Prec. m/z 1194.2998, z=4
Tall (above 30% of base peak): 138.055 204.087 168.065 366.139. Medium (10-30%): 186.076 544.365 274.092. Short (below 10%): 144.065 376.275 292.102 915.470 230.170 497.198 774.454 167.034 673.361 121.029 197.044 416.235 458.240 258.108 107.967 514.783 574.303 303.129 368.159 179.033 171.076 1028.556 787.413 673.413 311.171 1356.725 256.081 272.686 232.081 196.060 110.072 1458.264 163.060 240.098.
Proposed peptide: [TMT6plex]-ADGTVNQIEGEATPVNLTEPAK[TMT6plex] with an N-glycan of about 2061 Da, composition not settled, taking the precursor as the M+1 isotope peak
Match probability: 90%
Ions assigned: {"376.275": "y_1", "544.365": "y_3", "272.686": "y_3(2+)", "673.413": "y_4", "774.454": "y_5", "416.235": "b_2", "574.303": "b_4", "787.413": "b_6", "915.470": "b_7", "1028.556": "b_8", "138.055": "HexNAc fragment oxonium", "144.065": "HexNAc fragment oxonium", "168.065": "HexNAc-2H2O oxonium", "186.076": "HexNAc-H2O oxonium", "204.087": "HexNAc oxonium", "366.139": "HexHexNAc oxonium", "1356.725": "Y0(2+)", "1458.264": "Y1(2+)", "240.098": "GEA-H2O internal", "258.108": "GEA internal", "311.171": "PVN internal", "230.170": "tag ion"}

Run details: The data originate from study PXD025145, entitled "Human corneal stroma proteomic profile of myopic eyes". The sample was sourced from Homo sapiens. The peptides come from proteins digested with trypsin. The measurements used Q Exactive as the mass spectrometer and HCD for fragmentation.